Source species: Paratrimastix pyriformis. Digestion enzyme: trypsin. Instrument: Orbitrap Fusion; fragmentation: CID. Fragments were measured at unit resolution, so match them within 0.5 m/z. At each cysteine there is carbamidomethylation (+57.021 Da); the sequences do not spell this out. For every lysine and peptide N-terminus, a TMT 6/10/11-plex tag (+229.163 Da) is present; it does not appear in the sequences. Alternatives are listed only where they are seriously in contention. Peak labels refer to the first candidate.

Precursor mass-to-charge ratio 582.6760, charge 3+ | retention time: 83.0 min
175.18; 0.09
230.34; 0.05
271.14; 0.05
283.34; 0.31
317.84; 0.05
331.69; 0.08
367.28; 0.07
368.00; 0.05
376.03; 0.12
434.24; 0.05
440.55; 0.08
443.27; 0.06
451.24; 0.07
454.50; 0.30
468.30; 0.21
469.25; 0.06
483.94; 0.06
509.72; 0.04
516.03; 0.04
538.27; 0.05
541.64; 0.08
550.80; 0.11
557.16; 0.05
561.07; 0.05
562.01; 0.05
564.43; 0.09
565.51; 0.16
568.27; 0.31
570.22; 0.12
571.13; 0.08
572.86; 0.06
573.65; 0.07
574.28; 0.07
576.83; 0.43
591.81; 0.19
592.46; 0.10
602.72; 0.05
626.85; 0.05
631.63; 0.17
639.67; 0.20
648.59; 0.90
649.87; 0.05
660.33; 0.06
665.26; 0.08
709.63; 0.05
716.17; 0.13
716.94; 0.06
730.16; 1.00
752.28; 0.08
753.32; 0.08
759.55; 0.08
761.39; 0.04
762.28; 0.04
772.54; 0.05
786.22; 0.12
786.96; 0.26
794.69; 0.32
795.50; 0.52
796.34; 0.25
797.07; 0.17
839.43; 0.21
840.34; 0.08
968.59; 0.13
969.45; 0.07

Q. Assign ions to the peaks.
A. 175.18 -> y1, 434.24 -> y3-NH3, 451.24 -> y3, 454.50 -> b6 2+, 468.30 -> b2-NH3, 469.25 -> b2-NH3 isotope, 541.64 -> b8 2+, 564.43 -> y4, 565.51 -> b3-NH3, 576.83 -> p-H2O 3+, 591.81 -> b9 2+, 631.63 -> y11 2+, 639.67 -> b10-H2O 2+, 648.59 -> b10 2+, 665.26 -> y5, 709.63 -> y12 2+, 730.16 -> b11 2+, 839.43 -> y7, 840.34 -> y7 isotope, 968.59 -> y8, 969.45 -> y8 isotope

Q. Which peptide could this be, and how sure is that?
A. VRPPVESSTLYLR
Posterior probability: 0.99